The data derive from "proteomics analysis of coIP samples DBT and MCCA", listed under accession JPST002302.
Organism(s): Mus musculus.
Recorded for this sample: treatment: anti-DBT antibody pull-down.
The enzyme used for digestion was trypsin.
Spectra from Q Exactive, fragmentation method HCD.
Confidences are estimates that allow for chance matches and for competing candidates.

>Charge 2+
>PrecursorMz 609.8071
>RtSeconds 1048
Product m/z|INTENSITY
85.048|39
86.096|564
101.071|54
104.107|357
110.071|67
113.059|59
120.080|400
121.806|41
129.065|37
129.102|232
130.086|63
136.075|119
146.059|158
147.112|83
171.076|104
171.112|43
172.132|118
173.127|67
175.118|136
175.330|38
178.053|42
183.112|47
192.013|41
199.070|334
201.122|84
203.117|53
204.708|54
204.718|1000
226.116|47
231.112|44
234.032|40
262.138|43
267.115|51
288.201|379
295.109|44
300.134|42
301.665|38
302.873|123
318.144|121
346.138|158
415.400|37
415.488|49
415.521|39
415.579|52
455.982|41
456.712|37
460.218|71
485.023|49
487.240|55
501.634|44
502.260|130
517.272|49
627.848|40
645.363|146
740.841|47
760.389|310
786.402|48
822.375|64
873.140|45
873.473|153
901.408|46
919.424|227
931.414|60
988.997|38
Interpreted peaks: {"175.118": "y(1)", "288.201": "y(2)", "517.272": "y(4)", "645.363": "y(5)", "760.389": "y(6)", "873.473": "y(7)", "199.070": "b(2)", "346.138": "b(3)", "931.414": "b(8)", "502.260": "y(8)-NH3²⁺", "171.076": "a(2)", "318.144": "a(3)", "86.096": "immonium L/I", "120.080": "immonium F"}
Best candidate: [+26.0157]-DGFIDKNDLR
Confidence in the match: more likely than not